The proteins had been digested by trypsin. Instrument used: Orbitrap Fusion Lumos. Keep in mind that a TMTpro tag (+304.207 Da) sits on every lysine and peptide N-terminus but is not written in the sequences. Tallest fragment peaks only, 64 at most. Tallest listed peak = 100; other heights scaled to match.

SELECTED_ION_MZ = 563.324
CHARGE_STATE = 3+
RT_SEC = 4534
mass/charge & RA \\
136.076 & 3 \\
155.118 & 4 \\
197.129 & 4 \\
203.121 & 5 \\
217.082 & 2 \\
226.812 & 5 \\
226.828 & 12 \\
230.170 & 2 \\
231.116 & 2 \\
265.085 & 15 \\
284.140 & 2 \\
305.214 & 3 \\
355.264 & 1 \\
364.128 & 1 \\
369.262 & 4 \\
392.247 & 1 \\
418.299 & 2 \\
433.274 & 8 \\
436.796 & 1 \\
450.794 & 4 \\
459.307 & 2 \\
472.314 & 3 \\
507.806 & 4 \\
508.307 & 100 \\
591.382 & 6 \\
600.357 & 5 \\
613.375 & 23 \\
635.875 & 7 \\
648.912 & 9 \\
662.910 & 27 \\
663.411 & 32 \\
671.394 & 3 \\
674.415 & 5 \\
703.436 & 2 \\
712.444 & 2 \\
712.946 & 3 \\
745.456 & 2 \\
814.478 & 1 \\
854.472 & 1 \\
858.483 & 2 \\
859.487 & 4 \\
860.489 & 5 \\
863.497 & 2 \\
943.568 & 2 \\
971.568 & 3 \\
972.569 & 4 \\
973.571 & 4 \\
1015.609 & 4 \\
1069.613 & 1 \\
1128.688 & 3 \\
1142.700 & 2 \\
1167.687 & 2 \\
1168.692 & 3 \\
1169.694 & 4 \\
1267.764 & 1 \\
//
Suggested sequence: KYDIPVVMD
Match confidence: high, 99%
PTMs: only the fixed ones
Molecular formula: C65[13C]14H128N12[15N]4O21S
Backbone bonds with an ion: 7 of 8
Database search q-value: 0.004
Measured neutral mass: 1686.950 Da
Termini: one end was not made by the enzyme
Order not shown by the fragments: M8-D9
Fragment ions: 136.076 imm(Y) | 197.129 int PV | 203.121 int VM-CO | 231.116 int VM | 265.085 y2 | 305.214 intact tag | 369.262 b1 2+ | 450.794 b2 2+ | 508.307 b3 2+ | 613.375 b5 2+ | 662.910 b6 2+ | 663.411 b6 2+ isotope | 703.436 b7-H2O 2+ | 712.444 b7 2+ | 712.946 b7 2+ isotope | 1015.609 b3 | 1128.688 b4